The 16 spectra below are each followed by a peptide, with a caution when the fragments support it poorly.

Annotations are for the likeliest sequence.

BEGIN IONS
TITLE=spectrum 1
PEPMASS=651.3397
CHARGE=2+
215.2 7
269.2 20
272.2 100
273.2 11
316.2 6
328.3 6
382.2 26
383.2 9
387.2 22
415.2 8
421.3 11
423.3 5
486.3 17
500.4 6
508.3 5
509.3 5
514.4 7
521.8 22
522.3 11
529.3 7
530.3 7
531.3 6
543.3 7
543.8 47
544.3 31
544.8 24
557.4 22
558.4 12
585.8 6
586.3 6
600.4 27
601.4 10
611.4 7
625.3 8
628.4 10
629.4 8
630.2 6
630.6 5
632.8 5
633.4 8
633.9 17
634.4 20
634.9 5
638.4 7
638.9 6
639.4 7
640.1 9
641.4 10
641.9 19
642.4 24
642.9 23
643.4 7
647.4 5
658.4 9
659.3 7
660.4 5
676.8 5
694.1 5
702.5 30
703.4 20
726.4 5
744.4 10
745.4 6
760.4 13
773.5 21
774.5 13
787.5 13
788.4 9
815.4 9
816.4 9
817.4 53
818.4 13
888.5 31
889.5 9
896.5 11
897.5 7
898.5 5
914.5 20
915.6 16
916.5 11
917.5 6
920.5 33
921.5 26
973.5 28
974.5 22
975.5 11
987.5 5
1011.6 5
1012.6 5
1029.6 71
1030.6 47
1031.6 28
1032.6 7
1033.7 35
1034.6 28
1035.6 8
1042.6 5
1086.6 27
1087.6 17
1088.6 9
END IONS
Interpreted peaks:
272.2: y2
387.2: y3
500.4: y4
557.4: y5
658.4: y6
787.5: y7
916.5: y8
973.5: y9
1086.6: y10
543.8: y10++
600.4: y11++
215.2: b2
328.3: b3
514.4: b5
643.4: b6
744.4: b7
914.5: b9
1029.6: b10
641.4: y6-NH3
625.3: b6-H2O
726.4: b7-H2O
896.5: b9-H2O
1011.6: b10-H2O
486.3: a5
641.9: precursor-H2O++
788.4: y7 isotope
897.5: b9-H2O isotope
917.5: y8 isotope
974.5: y9 isotope
1030.6: b10 isotope
1087.6: y10 isotope
Call: TIIGEETGLDPR at M+1, 99%

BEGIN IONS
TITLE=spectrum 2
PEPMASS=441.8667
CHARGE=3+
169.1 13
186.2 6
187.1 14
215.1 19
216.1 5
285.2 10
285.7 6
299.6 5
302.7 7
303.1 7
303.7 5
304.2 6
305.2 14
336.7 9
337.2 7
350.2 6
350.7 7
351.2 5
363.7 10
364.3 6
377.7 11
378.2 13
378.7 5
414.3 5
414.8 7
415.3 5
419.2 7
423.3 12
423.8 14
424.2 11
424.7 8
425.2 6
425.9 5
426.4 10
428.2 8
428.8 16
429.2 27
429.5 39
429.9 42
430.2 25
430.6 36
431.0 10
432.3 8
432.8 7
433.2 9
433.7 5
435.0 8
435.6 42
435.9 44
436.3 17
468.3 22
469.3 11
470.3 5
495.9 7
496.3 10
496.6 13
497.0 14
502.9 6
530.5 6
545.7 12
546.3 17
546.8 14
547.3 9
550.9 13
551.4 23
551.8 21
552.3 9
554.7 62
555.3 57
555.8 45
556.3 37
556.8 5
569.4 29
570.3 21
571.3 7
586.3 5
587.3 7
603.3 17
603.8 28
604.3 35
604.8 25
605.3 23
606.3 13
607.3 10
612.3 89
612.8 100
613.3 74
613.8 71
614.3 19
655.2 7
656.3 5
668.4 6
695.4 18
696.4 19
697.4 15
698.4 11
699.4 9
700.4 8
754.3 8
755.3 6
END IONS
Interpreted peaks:
305.2: y3
468.3: y4
569.4: y5
554.7: y10++
612.3: y11++
215.1: b2
754.3: b7
377.7: b7++
428.2: b8++
187.1: a2
435.9: precursor-H2O+++
Call: VDSHDAETYSAK at M+1, 98%

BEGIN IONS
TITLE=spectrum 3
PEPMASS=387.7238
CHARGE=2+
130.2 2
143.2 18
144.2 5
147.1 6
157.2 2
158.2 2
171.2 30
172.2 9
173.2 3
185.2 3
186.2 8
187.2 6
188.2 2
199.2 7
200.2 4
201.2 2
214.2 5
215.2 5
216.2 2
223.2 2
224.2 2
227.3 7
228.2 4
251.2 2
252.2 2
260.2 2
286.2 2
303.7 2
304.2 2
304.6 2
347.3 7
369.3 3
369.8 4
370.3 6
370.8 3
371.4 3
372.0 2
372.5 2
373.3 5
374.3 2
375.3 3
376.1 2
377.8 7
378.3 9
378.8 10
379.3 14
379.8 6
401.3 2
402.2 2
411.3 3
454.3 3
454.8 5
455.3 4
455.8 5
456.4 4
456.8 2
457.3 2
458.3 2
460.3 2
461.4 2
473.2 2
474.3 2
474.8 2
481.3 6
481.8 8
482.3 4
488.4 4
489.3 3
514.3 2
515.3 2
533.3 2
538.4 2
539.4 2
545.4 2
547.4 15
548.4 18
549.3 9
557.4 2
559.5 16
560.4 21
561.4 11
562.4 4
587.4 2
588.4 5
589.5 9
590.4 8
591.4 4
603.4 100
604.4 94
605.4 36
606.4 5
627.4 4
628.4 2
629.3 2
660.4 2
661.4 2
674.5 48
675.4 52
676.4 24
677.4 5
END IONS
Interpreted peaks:
147.1: y1
260.2: y2
373.3: y3
488.4: y4
603.4: y5
674.5: y6
171.2: b2
286.2: b3
401.3: b4
514.3: b5
627.4: b6
143.2: a2
378.3: precursor-H2O++
Call: VADDLIK at M+1, 98%

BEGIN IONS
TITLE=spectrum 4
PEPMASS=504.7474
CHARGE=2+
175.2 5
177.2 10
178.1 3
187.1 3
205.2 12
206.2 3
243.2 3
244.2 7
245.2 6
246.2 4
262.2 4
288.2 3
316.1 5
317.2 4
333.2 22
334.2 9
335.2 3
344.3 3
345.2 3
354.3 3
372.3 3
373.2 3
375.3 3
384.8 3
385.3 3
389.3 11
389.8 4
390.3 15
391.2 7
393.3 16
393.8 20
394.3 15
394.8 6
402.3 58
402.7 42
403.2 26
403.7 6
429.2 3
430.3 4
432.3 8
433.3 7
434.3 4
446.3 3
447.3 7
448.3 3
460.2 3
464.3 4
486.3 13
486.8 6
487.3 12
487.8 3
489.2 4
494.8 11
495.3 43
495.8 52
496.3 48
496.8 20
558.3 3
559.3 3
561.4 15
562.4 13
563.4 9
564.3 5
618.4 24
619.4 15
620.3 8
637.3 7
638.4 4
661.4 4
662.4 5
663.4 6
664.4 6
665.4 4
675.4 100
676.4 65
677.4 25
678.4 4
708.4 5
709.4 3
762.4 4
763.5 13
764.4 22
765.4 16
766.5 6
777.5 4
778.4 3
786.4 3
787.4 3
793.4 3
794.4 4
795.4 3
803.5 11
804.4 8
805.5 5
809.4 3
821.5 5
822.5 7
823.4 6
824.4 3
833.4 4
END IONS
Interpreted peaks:
175.2: y1
288.2: y2
389.3: y3
561.4: y5
618.4: y6
675.4: y7
803.5: y8
402.3: y8++
205.2: b2
333.2: b3
390.3: b4
447.3: b5
833.4: b9
786.4: y8-NH3
187.1: b2-H2O
316.1: b3-NH3
429.2: b5-H2O
430.3: b5-NH3
177.2: a2
486.3: b6-H2O or y4-H2O
495.3: precursor-H2O++
Call: GFQGGGDTLR at M+1, 99%

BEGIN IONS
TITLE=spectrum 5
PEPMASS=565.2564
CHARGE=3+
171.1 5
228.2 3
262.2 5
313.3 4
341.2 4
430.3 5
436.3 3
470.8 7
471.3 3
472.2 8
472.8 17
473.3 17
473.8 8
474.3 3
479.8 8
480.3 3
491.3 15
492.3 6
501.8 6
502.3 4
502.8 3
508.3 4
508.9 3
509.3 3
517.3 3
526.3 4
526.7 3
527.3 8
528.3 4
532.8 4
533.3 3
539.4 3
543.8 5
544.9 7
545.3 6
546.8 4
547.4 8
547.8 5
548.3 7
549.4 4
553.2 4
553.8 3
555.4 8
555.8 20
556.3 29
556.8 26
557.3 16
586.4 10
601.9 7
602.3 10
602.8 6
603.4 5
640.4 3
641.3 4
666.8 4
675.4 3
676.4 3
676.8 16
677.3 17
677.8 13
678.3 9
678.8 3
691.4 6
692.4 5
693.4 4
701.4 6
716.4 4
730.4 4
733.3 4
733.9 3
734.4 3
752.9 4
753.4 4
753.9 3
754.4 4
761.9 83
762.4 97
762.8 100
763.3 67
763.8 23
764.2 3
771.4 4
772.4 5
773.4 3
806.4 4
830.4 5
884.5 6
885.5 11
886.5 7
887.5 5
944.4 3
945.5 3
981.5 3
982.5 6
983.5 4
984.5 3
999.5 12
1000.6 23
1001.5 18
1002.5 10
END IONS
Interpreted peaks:
262.2: y2
491.3: y5
691.4: y7
806.4: y8
676.8: y12++
761.9: y14++
171.1: b2
228.2: b3
341.2: b4
641.3: b6
473.3: y5-H2O
586.4: y11-H2O++
492.3: y5 isotope
Call: AVGLYHM[+15.9949]VDEAGGDDK at M+1, 99%

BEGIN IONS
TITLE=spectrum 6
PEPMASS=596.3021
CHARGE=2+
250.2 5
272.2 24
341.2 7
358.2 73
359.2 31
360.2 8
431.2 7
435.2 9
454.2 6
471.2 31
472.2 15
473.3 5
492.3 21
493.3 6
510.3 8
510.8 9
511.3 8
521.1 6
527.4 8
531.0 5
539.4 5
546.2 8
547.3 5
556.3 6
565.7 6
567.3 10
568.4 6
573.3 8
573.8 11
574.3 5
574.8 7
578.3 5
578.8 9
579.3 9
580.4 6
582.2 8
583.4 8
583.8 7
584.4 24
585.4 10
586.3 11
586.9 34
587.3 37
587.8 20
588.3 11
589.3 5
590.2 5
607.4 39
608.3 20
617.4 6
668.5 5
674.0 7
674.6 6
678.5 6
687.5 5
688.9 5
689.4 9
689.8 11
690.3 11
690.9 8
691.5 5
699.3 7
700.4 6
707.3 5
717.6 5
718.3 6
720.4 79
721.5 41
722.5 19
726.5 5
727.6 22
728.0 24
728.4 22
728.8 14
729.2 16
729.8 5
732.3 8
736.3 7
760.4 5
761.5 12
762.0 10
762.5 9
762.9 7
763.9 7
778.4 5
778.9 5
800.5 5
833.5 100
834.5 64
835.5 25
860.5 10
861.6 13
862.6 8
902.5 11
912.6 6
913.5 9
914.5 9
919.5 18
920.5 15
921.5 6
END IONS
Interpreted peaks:
272.2: y2
435.2: y3
492.3: y4
607.4: y5
720.4: y6
833.5: y7
510.3: y8++
358.2: b3
471.2: b4
584.4: b5
699.3: b6
919.5: b8
341.2: b3-NH3
454.2: b4-NH3
567.3: b5-NH3
902.5: b8-NH3
728.4: a7
586.9: precursor-H2O++
493.3: y4 isotope
585.4: b5 isotope
608.3: y5 isotope
721.5: y6 isotope
834.5: y7 isotope
Call: NGWILDGYPR at M+1, 99%

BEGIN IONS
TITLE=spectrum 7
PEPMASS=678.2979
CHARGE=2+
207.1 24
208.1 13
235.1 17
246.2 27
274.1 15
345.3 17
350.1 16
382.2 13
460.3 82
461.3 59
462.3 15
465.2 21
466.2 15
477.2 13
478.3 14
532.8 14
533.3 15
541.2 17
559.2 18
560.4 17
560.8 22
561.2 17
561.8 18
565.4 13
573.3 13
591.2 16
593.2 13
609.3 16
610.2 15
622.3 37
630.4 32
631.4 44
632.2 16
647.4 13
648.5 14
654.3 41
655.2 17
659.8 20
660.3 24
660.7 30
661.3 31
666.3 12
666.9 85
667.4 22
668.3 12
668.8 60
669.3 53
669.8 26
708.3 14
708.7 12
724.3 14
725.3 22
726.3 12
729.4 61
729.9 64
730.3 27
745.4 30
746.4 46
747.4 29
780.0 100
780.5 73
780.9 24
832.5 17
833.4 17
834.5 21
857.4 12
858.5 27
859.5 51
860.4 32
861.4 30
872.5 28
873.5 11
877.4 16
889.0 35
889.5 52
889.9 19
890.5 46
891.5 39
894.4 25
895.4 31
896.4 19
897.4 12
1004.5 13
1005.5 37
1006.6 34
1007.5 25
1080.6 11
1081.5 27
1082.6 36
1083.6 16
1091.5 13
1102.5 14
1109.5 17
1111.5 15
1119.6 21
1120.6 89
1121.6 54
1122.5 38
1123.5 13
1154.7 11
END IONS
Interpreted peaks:
246.2: y2
345.3: y3
460.3: y4
573.3: y5
630.4: y6
745.4: y7
832.5: y8
889.5: y9
1004.5: y10
1119.6: y11
235.1: b2
350.1: b3
465.2: b4
609.3: b6
724.3: b7
894.4: b9
591.2: b6-H2O
207.1: a2
Call: SFDDGSDGIDVAR at M+2, 99%

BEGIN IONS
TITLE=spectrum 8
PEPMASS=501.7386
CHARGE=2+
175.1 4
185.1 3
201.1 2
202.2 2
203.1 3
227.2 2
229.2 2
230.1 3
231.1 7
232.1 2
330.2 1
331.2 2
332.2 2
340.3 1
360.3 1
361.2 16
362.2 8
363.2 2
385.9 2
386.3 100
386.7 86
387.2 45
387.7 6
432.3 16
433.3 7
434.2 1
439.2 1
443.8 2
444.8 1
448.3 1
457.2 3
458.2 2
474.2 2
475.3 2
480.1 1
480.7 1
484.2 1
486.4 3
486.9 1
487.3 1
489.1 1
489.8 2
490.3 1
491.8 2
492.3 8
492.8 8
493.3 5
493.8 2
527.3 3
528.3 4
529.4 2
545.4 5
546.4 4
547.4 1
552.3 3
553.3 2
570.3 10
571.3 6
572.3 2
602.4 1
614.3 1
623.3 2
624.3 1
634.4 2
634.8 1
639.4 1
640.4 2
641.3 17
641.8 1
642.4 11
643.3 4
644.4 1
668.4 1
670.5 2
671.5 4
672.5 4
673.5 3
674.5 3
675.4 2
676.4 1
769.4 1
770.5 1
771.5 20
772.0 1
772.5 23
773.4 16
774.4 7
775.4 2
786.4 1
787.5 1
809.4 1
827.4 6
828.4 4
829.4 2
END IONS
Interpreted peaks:
175.1: y1
361.2: y2
432.3: y3
545.4: y4
674.5: y5
771.5: y6
386.3: y6++
231.1: b2
457.2: b4
570.3: b5
641.3: b6
827.4: b7
527.3: y4-H2O
528.3: y4-NH3
552.3: b5-H2O
623.3: b6-H2O
203.1: a2
675.4: y5 isotope
828.4: b7 isotope
Call: DDPELAWR at M+1, 99%

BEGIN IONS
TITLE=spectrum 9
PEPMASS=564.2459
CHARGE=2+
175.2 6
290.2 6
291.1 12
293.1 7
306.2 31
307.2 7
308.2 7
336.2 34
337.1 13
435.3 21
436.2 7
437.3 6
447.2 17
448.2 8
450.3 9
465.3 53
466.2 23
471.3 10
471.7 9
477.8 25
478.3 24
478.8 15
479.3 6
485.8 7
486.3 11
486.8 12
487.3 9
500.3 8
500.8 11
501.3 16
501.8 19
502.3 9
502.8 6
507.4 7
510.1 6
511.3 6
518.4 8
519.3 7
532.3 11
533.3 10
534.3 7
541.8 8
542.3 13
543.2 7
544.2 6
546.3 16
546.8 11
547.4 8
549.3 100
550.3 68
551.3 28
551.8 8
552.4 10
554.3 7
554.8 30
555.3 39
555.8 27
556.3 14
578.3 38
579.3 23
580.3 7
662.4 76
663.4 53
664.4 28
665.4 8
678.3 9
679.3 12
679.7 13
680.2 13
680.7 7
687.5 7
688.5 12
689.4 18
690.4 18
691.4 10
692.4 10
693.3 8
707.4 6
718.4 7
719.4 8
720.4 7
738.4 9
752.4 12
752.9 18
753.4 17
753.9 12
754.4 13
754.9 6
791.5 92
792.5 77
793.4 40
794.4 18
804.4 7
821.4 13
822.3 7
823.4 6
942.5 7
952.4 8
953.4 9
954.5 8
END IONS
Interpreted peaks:
175.2: y1
306.2: y2
435.3: y3
549.3: y4
662.4: y5
791.5: y6
954.5: y7
477.8: y7++
336.2: b3
465.3: b4
578.3: b5
692.4: b6
821.4: b7
952.4: b8
532.3: y4-NH3
447.2: b4-H2O
804.4: b7-NH3
308.2: a3
554.8: precursor-H2O++
436.2: y3 isotope
822.3: b7 isotope
Call: DGYEINEMR at M+1, 99%

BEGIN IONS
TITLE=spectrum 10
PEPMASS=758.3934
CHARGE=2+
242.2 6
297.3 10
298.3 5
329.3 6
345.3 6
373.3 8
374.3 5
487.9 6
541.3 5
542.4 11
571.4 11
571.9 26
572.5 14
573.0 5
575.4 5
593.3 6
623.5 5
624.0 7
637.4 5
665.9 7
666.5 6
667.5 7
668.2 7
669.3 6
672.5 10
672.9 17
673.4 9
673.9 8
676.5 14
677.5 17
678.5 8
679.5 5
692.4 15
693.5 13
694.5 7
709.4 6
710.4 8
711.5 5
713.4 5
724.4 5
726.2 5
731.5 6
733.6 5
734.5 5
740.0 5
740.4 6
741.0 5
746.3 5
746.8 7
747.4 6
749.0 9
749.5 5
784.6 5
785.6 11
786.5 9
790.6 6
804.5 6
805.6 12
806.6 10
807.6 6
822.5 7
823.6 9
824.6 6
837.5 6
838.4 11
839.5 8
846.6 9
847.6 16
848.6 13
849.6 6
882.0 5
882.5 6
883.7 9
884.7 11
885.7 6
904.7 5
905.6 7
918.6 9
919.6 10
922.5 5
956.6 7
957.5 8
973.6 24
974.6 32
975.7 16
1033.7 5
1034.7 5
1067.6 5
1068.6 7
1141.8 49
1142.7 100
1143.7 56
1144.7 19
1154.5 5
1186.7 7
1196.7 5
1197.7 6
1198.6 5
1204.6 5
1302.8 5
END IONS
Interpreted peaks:
593.3: y5
692.4: y6
805.6: y7
973.6: y9
1302.8: y12
542.4: b5
710.4: b7
823.6: b8
922.5: b9
575.4: y5-H2O
956.6: y9-NH3
1186.7: y11-NH3
904.7: b9-H2O
749.0: precursor-H2O++
Call: VLVDDPALVDAMEK at M+1, 65%

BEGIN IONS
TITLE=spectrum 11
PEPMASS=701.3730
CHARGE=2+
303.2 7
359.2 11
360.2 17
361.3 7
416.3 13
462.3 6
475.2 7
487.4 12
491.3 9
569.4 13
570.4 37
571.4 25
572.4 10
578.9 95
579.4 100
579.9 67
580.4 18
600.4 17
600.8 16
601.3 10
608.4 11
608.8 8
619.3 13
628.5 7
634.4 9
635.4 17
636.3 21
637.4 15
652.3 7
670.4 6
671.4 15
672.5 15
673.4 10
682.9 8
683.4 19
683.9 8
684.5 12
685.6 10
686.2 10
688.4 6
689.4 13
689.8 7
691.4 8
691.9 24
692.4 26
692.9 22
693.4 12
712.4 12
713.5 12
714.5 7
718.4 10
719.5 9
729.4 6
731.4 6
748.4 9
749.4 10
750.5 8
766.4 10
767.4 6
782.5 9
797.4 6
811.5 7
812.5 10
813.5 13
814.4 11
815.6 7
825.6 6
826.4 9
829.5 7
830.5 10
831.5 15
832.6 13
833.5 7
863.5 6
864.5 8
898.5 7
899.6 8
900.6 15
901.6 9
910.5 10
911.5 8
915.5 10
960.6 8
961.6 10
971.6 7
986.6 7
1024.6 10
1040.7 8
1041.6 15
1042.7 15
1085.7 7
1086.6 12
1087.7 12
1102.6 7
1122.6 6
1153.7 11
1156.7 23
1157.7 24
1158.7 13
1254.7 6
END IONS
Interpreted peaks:
491.3: y4
619.3: y5
718.4: y6
831.5: y7
416.3: y7++
960.6: y8
1156.7: y10
578.9: y10++
635.4: y11++
570.4: b5
683.4: b6
782.5: b7
910.5: b8
1024.6: b9
1153.7: b10
1254.7: b11
359.2: y3-H2O
813.5: y7-H2O
1041.6: y9-H2O
691.9: precursor-H2O++
Call: MLPVEIVQNETK at M+1, 99%

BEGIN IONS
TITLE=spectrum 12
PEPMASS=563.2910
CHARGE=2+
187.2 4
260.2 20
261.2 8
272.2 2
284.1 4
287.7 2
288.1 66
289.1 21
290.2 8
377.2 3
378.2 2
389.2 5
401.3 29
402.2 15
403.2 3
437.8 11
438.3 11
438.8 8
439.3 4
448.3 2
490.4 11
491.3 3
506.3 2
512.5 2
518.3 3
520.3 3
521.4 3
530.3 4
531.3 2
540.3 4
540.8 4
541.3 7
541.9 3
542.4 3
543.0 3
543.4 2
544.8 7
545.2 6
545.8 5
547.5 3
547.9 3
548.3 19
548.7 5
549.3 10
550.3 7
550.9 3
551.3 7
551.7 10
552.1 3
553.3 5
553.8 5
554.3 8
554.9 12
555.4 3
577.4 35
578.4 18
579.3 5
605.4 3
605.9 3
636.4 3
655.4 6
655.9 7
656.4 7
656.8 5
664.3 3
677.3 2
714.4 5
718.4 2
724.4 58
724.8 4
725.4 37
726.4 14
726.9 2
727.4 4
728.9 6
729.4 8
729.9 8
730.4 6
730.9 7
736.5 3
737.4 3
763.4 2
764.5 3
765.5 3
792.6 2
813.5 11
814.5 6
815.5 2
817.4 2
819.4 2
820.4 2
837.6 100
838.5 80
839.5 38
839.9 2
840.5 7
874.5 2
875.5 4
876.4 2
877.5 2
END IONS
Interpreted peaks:
290.2: y2
389.2: y3
490.4: y4
577.4: y5
724.4: y6
837.6: y7
288.1: b2
401.3: b3
548.3: b4
736.5: b6
530.3: b4-H2O
718.4: b6-H2O
260.2: a2
491.3: y4 isotope
578.4: y5 isotope
Call: TWLFSTVDR at M+1, 99%

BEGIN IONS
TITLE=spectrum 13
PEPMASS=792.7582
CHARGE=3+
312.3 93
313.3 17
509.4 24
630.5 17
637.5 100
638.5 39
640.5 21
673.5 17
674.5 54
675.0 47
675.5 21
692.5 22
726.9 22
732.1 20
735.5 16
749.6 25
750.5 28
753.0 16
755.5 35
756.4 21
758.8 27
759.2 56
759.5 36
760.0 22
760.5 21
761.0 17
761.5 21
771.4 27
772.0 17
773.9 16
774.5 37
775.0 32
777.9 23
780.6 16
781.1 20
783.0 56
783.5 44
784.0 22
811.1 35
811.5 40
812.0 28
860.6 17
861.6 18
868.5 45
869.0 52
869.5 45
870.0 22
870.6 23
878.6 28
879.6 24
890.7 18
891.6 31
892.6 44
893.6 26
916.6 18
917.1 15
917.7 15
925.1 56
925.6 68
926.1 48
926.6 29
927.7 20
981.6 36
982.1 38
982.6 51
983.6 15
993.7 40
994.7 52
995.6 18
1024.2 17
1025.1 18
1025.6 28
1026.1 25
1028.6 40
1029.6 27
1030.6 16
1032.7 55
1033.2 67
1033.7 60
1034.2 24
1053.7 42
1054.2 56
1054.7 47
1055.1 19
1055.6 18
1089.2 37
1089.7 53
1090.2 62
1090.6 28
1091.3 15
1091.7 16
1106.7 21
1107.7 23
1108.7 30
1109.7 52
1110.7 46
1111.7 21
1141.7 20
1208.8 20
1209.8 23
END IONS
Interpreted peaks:
312.3: y2
637.5: y5
750.5: y6
878.6: y7
993.7: y8
1106.7: y9
674.5: y11++
732.1: y12++
811.1: y14++
868.5: y15++
925.1: y16++
981.6: y17++
1025.1: y18++
1053.7: y19++
1089.2: y20++
640.5: b7
755.5: b8
1028.6: b11
1141.7: b12
749.6: b15++
1032.7: b20++
638.5: y5 isotope
756.4: b8 isotope
1029.6: b11 isotope
Call: TPAGSLIDTGDIKLDQLPLDHR at M+1, 99%

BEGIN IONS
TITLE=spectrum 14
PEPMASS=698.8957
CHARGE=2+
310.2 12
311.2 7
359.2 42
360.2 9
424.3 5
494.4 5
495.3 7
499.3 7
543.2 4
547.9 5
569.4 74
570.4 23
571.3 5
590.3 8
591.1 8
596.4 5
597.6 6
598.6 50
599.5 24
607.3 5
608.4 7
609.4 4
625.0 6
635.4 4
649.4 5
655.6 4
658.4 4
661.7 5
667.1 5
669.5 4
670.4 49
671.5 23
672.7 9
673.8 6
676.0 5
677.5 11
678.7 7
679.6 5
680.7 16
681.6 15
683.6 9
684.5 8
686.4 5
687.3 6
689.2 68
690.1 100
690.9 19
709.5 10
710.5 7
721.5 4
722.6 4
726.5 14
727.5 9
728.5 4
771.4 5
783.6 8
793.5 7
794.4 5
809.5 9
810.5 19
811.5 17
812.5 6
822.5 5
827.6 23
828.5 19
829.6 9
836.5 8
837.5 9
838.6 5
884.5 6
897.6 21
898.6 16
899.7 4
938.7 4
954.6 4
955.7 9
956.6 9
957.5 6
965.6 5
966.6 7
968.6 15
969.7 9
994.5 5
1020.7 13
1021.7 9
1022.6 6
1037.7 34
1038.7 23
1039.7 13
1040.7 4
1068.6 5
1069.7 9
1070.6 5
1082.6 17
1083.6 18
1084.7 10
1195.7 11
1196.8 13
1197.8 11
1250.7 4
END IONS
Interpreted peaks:
359.2: y3
569.4: y5
670.4: y6
783.6: y7
897.6: y8
968.6: y9
1082.6: y10
1195.7: y11
598.6: y11++
499.3: b5
726.5: b7
827.6: b8
1037.7: b10
596.4: b6-NH3
709.5: b7-NH3
809.5: b8-H2O
810.5: b8-NH3
1020.7: b10-NH3
689.2: precursor-H2O++
360.2: y3 isotope
570.4: y5 isotope
671.5: y6 isotope
969.7: y9 isotope
1021.7: b10-NH3 isotope
1038.7: b10 isotope
Call: SIINANLTPLPDK at M+1, 95%

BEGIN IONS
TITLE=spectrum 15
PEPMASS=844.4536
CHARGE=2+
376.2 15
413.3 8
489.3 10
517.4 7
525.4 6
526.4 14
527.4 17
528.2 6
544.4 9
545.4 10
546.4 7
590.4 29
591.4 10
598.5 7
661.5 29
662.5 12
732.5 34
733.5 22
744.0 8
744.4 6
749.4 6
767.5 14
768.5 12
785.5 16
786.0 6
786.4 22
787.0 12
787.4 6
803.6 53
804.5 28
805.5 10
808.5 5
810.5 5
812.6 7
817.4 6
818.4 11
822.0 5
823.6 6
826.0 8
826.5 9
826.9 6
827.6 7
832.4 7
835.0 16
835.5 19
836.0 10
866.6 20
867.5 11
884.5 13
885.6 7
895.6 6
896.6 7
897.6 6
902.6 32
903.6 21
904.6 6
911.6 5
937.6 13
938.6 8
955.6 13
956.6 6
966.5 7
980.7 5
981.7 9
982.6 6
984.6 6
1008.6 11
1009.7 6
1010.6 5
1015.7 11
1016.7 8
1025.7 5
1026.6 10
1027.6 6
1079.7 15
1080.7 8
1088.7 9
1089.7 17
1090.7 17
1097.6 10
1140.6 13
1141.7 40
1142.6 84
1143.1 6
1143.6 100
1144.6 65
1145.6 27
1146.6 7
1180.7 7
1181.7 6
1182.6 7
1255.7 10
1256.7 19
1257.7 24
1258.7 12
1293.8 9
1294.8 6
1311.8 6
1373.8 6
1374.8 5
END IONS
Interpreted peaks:
376.2: y3
489.3: y4
590.4: y5
661.5: y6
732.5: y7
803.6: y8
902.6: y9
1015.7: y10
1373.8: y14
744.0: y15++
785.5: b8
884.5: b9
955.6: b10
1026.6: b11
1097.6: b12
1311.8: b14
786.4: y8-NH3
767.5: b8-H2O
866.6: b9-H2O
937.6: b10-H2O
1008.6: b11-H2O
1079.7: b12-H2O
1180.7: b13-H2O
1293.8: b14-H2O
835.0: precursor-H2O++
591.4: y5 isotope
662.5: y6 isotope
804.5: y8 isotope
867.5: b9-H2O isotope
903.6: y9 isotope
938.6: b10-H2O isotope
956.6: b10 isotope
1009.7: b11-H2O isotope
1016.7: y10 isotope
1027.6: b11 isotope
1080.7: b12-H2O isotope
1181.7: b13-H2O isotope
1294.8: b14-H2O isotope
1374.8: y14 isotope
Call: VTIGDDALVAAATLSNR at M+1, 99%

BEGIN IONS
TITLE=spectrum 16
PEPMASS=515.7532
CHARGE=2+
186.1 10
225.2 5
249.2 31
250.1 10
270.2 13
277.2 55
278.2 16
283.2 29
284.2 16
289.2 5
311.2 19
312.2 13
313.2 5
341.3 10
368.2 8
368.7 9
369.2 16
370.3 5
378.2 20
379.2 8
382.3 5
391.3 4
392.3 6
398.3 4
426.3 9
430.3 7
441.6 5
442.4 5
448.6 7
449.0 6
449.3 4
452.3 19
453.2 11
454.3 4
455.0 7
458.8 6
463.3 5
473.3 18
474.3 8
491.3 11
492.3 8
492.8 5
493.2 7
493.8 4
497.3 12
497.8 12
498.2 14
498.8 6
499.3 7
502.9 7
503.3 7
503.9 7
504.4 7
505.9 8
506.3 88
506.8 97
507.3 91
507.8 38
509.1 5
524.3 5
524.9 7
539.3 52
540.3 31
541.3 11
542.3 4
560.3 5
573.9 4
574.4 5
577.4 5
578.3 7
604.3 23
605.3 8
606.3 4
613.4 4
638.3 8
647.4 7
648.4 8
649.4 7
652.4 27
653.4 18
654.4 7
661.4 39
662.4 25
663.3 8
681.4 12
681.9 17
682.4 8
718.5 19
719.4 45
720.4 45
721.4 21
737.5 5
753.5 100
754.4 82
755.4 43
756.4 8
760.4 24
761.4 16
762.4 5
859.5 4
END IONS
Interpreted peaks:
289.2: y2
452.3: y3
539.3: y4
270.2: y4++
652.4: y5
753.5: y6
277.2: b2
378.2: b3
491.3: b4
578.3: b5
473.3: b4-H2O
560.3: b5-H2O
249.2: a2
463.3: a4
506.3: precursor-H2O++
Call: FETLSYNR at M+1, 99%

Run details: Species listed for the study: Bifidobacterium longum subsp. infantis and Bifidobacterium longum subsp. infantis ATCC 15697 = JCM 1222 = DSM 20088. Sample details: strain: ATCC 15697 (UMA 272); material: cells; medium: modified MRS with L-cysteine 0.03% and N-acetylglucosamine 2%; treatment: 15N-labeled N-acetylglucosamine; time: mid-exponential phase. Digest: trypsin. Instrument used: Orbitrap Fusion. Fragments were measured at unit resolution, so match them within 0.5 m/z.